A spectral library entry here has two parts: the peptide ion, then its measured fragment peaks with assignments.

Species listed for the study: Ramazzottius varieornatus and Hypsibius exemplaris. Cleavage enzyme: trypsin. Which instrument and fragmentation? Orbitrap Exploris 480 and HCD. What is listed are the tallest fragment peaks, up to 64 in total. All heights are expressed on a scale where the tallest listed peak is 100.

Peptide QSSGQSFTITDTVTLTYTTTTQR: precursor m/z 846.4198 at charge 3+
175.118	21 = y1
187.143	13 = int(TI-CO)
215.139	16 = int(TI)
216.097	11 = b2
264.240	11
275.504	11
298.174	15
300.120	13
404.226	19 = y3
459.722	15
505.279	19 = y4
573.297	14
606.318	40 = y5
609.769	15
702.359	13
707.372	60 = y6
722.304	15 = b7
808.995	14
814.500	26
870.435	98 = y7
918.435	22 = b9-H2O
971.484	100 = y8
1084.553	49 = y9
1152.524	18 = b11
1185.609	63 = y10
1284.710	20
Conf.: 99%

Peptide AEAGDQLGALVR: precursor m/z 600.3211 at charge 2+
129.102	10
130.086	5
133.061	3
136.076	4
147.112	9
155.082	5
157.061	4
172.061	3
173.093	16 = a2
175.119	3 = y1
181.061	27
185.056	5
199.072	22
201.087	15 = b2
216.135	3
217.055	3
217.082	100
227.067	4
234.145	6
235.108	15
244.093	4
245.077	65
263.102	3
272.125	3 = b3
282.074	4
288.118	3
291.166	36
300.157	3
302.149	4
325.066	3
342.094	9
346.140	5
360.104	46
364.149	5
387.271	3 = y3
406.192	26
417.176	3
418.180	4
468.726	3
515.330	18 = y5
519.275	17
590.211	3
590.316	29
591.320	29 = precursor-H2O^2
592.315	9
628.412	9 = y6
673.354	3
675.345	3
691.363	31
692.366	49
739.447	3 = y7-NH3
756.474	8 = y7
821.422	3
838.434	16
839.433	36
871.506	5 = y8
872.498	3
928.519	14 = y9
929.535	5
936.442	9
953.457	12
954.459	53
999.556	16 = y10
1000.578	3
Conf.: 99%

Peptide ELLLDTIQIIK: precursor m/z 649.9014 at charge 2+
134.920	9
147.113	20 = y1
178.756	11
197.128	15
199.181	25 = int(LL-CO)
211.371	8
215.139	92 = a2
225.122	16 = b2-H2O
227.175	19 = int(LL)
243.134	79 = b2
260.197	12 = y2
298.138	10
338.207	15 = b3-H2O
342.201	11 = int(LLD)
356.220	24 = b3
373.281	11 = y3
458.221	15
501.337	12 = y4
571.312	19
601.301	9
614.427	16 = y5
684.390	10
715.468	17 = y6
716.483	11
830.500	100 = y7
943.584	79 = y8
1056.670	46 = y9
1057.651	13
Conf.: 99%

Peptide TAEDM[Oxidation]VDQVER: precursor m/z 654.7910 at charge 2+
145.097	100 = a2
150.506	9
157.269	9
173.092	80 = b2
175.119	21 = y1
302.134	15 = b3
304.163	20 = y2
374.103	29
403.230	13 = y3
445.178	18
531.289	35 = y4
646.315	71 = y5
745.385	48 = y6
828.429	12
862.659	10
892.428	19 = y7
943.449	42 = y8-CH4SO
1007.457	48 = y8
1023.691	11
1054.470	14
1072.493	32 = y9-CH4SO
1136.488	43 = y9
1137.471	12
Conf.: 99%